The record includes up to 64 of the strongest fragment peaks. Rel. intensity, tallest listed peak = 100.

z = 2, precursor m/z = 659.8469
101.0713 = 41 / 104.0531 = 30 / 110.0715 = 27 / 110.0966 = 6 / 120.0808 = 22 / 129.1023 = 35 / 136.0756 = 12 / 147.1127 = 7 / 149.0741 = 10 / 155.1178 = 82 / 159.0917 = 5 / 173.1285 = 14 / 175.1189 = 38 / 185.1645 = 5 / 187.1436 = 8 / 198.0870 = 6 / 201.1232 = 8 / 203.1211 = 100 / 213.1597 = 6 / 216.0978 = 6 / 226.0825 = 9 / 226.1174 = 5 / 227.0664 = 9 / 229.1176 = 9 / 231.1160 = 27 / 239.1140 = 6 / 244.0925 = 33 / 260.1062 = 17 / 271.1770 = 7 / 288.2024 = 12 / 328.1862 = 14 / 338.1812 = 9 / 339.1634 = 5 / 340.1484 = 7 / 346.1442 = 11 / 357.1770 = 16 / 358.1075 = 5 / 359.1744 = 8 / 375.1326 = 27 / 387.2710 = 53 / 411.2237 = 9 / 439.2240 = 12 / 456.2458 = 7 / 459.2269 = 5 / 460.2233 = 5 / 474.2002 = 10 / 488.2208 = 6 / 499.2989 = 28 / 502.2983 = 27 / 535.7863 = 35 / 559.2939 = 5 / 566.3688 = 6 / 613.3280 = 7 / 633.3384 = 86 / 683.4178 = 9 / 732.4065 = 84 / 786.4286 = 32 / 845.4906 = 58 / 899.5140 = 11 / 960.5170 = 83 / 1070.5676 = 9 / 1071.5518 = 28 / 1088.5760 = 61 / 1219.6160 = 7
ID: VMQDLVMDVLR
Estimated confidence: 99%
Error: +0.6 ppm; Explained intensity: 70%; Bond coverage: 10 of 10; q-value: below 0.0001; Source protein: Coatomer subunit beta (betaCOP, P45437); Species: Drosophila melanogaster; Observed mass: 1317.679 Da
Identified fragments: 175.1189 y1; 288.2024 y2; 387.2710 y3; 502.2983 y4; 633.3384 y5; 732.4065 y6; 845.4906 y7; 960.5170 y8; 1088.5760 y9; 1219.6160 y10; 231.1160 b2; 359.1744 b3; 474.2002 b4; 271.1770 y2-NH3; 1070.5676 y9-H2O; 1071.5518 y9-NH3; 535.7863 y9-H2O²⁺; 203.1211 a2; 185.1645 internal LV-CO; 201.1232 internal DL-CO; 213.1597 internal LV; 216.0978 internal QD-CO; 229.1176 internal DL; 244.0925 internal QD; 260.1062 internal MQ; 328.1862 internal DLV; 346.1442 internal VMD; 357.1770 internal QDL; 375.1326 internal MQD; 456.2458 internal QDLV; 459.2269 internal DLVM; 101.0713 imm. Q; 104.0531 imm. M

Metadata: Sample species: Drosophila melanogaster. For digestion, trypsin was used. MS2 spectra: HCD, acquired on Q Exactive.